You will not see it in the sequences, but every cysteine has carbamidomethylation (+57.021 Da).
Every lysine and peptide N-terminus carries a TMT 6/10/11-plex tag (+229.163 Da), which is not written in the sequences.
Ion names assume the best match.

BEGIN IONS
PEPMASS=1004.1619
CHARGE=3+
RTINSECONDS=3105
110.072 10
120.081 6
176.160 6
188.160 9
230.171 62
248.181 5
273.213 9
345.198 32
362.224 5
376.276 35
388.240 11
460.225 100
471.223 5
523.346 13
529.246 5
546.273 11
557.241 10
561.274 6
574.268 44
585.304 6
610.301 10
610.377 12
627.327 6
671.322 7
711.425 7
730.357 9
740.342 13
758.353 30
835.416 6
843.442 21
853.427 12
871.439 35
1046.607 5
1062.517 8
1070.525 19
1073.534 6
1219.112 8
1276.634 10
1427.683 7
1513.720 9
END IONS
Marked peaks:
376.28  y(1) +K
523.35  y(2) +F
610.38  y(3) +S
711.43  y(4) +T
1073.53  y(7) +AMC
1513.72  y(11)
835.42  y(12)²⁺ +R
1219.11  y(19)²⁺
345.20  b(1) +D
460.23  b(2) +D
574.27  b(3) +N
671.32  b(4) +P
758.35  b(5) +S
871.44  b(6) +L
1070.53  b(17)²⁺
557.24  b(3)-NH3
740.34  b(5)-H2O
853.43  b(6)-H2O
546.27  a(3)
730.36  a(5)
843.44  a(6)
471.22  PPFE internal
627.33  PPFER internal
120.08  Imm-F
230.17  tag ion
Call: DDNPSLPPFERPE[Methyl]AEAMCTSFK
Reliability: uncertain, 45%
Other contenders: DDNPSLPPFERPEAE[Methyl]AMCTSFK (uncertain, 40%)
The doubt is over which residue is modified.

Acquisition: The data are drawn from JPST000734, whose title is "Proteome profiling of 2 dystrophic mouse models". Taxon: Mus musculus. Sample conditions: strain: C57BL/6 background; material: tibialis anterior muscle; health: mixed: healthy and Duchenne muscular dystrophy models; multiplexed genotypes: wild type, mdx, mdx52 (3 mice each); fraction: IEF fraction 33. Peptides were produced with trypsin as the protease. MS/MS on Q Exactive, fragmentation by HCD.